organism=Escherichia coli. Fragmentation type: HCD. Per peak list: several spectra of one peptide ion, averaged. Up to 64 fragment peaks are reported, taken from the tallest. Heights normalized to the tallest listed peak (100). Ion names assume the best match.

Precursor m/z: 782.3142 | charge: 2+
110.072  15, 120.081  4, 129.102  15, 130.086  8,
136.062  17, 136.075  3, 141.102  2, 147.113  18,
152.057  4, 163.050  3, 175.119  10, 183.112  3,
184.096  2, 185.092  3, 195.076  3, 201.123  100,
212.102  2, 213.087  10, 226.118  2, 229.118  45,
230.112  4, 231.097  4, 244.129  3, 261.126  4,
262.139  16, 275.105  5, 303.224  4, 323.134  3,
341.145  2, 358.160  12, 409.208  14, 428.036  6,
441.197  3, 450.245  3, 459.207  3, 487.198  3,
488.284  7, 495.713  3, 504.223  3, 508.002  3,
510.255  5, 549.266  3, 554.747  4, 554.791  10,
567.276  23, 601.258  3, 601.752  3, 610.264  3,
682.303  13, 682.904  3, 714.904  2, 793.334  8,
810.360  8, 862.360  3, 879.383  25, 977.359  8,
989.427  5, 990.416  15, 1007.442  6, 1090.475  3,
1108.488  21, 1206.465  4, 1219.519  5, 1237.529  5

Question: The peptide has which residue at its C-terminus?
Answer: It is lysine (K).

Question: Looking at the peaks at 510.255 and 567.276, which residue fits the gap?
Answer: The distance between the peaks is 57.021, which fits the residue mass of glycine (G), 57.021.

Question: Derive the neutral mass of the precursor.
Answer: A neutral mass of 1562.614 Da follows from (m/z − 1.00728) × 2.

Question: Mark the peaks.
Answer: [(147.113, "y1 +K"), (262.139, "y2 +D"), (409.208, "y3 +F"), (510.255, "y4 +T"), (567.276, "y5 +G"), (682.303, "y6 +D"), (810.360, "y7 +Q"), (977.359, "y8 +S(+79.97)"), (1206.465, "y10 +TQ"), (229.118, "b2 +DL"), (358.160, "b3 +E"), (459.207, "b4 +T"), (129.102, "y1-H2O"), (130.086, "y1-NH3"), (244.129, "y2-H2O"), (549.266, "y5-H2O"), (793.334, "y7-NH3"), (879.383, "y8-H3PO4"), (1007.442, "y9-H3PO4"), (504.223, "y9-H3PO4^2"), (1108.488, "y10-H3PO4"), (554.747, "y10-H3PO4^2"), (1237.529, "y11-H3PO4"), (441.197, "b4-H2O"), (201.123, "a2"), (212.102, "int. TQ-H2O"), (213.087, "int. ET-H2O"), (230.112, "int. TQ"), (231.097, "int. ET"), (120.081, "imm F")]

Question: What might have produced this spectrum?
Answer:
  DLETQS(+79.97)QDGTFDK (very strong)

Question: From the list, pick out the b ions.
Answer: b2, b3 and b4.